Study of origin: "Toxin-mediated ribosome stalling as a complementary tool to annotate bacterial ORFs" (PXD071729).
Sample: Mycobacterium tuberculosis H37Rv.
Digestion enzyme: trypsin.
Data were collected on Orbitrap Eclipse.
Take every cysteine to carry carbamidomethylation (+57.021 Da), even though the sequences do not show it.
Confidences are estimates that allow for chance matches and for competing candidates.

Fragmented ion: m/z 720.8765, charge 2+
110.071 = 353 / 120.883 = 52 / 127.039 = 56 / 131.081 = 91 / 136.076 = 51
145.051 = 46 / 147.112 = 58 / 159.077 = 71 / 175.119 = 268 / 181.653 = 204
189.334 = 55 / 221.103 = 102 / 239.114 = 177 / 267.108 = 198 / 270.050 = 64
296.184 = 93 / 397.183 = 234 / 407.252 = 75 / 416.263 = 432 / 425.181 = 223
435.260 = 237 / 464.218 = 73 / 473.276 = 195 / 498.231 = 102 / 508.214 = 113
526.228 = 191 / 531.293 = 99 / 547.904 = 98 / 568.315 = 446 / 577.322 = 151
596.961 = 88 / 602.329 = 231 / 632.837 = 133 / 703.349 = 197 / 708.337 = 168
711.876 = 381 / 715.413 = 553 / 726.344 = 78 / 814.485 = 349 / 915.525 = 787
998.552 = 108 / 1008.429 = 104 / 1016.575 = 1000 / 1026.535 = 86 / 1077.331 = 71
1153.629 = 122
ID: SAEHTTVLADQLR [near certain, 99%]
Modifications: none; Molecular formula: C60H101N19O22; Monoisotopic mass: 1439.7369 Da; Error: +1.1 ppm; Matched intensity: 78%; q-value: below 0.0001; Source protein: Possible conserved membrane protein (Rv0538, O06404); Position in protein: 171-183
Matched peaks: 110.071 imm. H, 131.081 a2, 159.077 b2, 175.119 y1, 221.103 internal HT-H2O, 239.114 internal HT, 267.108 internal EH, 397.183 a4, 416.263 y3, 425.181 b4, 498.231 a5, 508.214 b5-H2O, 526.228 b5, 531.293 y4, 568.315 y10-H2O++, 577.322 y10++, 602.329 y5, 632.837 y11-H2O++, 708.337 b7-H2O, 711.876 precursor-H2O++, 715.413 y6, 726.344 b7, 814.485 y7, 915.525 y8, 1016.575 y9, 1153.629 y10